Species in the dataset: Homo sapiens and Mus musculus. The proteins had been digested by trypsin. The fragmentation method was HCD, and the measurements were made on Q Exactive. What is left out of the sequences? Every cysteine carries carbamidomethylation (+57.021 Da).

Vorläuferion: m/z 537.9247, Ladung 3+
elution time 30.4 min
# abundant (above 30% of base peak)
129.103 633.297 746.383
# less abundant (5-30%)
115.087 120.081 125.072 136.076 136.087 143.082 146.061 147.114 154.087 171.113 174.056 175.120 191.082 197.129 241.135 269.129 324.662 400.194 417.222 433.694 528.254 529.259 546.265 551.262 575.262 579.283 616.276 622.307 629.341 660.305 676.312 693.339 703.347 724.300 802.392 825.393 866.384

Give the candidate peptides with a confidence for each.
- AAM[+15.9949]RETW[+3.9949]LSENQR, fairly confident, 90%

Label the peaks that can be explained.
115.087: a2
125.072: b2-H2O
143.082: b2
175.120: y1
400.194: y3-NH3
417.222: y3
433.694: b7^2+
528.254: y4-H2O
546.265: y4
575.262: b5
616.276: y5-NH3
633.297: y5
676.312: b6
746.383: y6
802.392: b7-CH4SO
866.384: b7

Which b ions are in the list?
b2, b5, b6 and b7.